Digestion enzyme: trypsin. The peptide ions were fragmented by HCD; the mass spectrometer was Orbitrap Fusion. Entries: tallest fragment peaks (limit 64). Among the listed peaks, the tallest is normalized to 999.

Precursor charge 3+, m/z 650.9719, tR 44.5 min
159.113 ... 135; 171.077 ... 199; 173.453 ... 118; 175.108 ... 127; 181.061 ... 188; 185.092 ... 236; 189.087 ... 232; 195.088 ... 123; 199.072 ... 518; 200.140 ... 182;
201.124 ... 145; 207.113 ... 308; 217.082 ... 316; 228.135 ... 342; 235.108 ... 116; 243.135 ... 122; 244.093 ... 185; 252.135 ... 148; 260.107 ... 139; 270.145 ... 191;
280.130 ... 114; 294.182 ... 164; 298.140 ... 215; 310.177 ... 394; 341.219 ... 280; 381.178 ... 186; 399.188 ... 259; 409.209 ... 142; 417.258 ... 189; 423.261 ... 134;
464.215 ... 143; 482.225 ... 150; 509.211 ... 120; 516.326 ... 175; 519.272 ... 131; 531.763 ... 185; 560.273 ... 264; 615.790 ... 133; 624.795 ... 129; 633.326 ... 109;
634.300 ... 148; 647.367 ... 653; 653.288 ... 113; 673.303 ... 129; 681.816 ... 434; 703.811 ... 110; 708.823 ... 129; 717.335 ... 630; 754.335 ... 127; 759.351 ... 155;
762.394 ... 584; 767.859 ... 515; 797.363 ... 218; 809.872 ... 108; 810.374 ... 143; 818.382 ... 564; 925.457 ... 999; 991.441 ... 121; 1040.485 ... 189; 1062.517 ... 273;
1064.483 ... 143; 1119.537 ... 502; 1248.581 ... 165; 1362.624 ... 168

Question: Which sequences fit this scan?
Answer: ESVTTANEGHYDMVNRK (very strong)

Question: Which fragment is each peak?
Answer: a2 189.087, GH internal 195.088, b2-H2O 199.072, VT internal 201.124, b2 217.082, NE internal 244.093, b3-H2O 298.140, b4-H2O 399.188, y3 417.258, YDMV internal 509.211, y4 516.326, y8²⁺ 531.763, y9²⁺ 560.273, y10-H2O²⁺ 615.790, y10²⁺ 624.795, y5 647.367, y11-NH3²⁺ 673.303, y11²⁺ 681.816, y12-NH3²⁺ 708.823, y12²⁺ 717.335, y13-NH3²⁺ 759.351, y6 762.394, y13²⁺ 767.859, y14-NH3²⁺ 809.872, y14-NH3²⁺ 13C 810.374, y14²⁺ 818.382, y7 925.457, y8 1062.517, y9 1119.537, y10 1248.581, y11 1362.624

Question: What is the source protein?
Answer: Organic solvent tolerance-like N-terminal domain-containing protein (HMPREF0397_0632, D5RBP7), residues 855 to 871.